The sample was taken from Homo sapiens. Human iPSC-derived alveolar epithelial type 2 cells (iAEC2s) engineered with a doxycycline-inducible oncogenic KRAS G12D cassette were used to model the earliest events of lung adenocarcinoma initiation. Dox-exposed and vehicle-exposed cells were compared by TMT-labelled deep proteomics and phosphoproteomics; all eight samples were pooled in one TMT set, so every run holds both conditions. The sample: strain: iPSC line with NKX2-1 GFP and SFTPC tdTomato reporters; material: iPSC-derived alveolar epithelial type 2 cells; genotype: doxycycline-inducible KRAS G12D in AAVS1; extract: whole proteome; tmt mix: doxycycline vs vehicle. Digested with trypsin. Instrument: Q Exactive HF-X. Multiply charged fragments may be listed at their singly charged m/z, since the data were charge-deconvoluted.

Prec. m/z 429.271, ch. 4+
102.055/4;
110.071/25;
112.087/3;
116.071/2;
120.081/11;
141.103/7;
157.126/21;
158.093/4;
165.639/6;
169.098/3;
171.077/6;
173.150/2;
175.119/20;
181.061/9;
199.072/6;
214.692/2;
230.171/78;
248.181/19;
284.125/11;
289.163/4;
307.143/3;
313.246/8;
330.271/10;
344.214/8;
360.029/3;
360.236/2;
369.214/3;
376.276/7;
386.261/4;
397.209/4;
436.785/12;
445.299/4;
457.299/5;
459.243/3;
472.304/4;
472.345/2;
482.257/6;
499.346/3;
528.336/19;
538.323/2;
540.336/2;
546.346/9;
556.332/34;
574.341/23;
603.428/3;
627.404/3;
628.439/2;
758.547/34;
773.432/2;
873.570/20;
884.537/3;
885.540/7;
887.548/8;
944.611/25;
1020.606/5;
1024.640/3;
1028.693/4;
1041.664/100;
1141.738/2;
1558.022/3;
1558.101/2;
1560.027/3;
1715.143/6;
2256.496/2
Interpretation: ESK[TMT6plex]VPADLLK[TMT6plex]R
Confidence: secure, 99%
Other contenders: n/a
Modified residues: a TMT 6/10/11-plex tag on K3 and a TMT 6/10/11-plex tag on K10 | Elemental formula: C71[13C]8H138N18[15N]2O21 | Monoisotopic mass: 1713.0554 Da | Protein match: DNA-dependent protein kinase catalytic subunit (PRKDC, P78527) | Taxon: Homo sapiens
Peak annotations: 102.055 a1; 112.087 immonium R-NH3; 141.103 internal PA-CO; 158.093 y1-NH3; 169.098 internal PA; 175.119 y1; 199.072 b2-H2O; 230.171 cleaved tag; 284.125 internal PAD; 397.209 internal PADL; 445.299 internal SK[TMT6plex]; 546.346 a3; 556.332 b3-H2O; 574.341 b3; 628.439 y3-NH3; 758.547 y4; 873.570 y5; 944.611 y6; 1024.640 y7-NH3; 1041.664 y7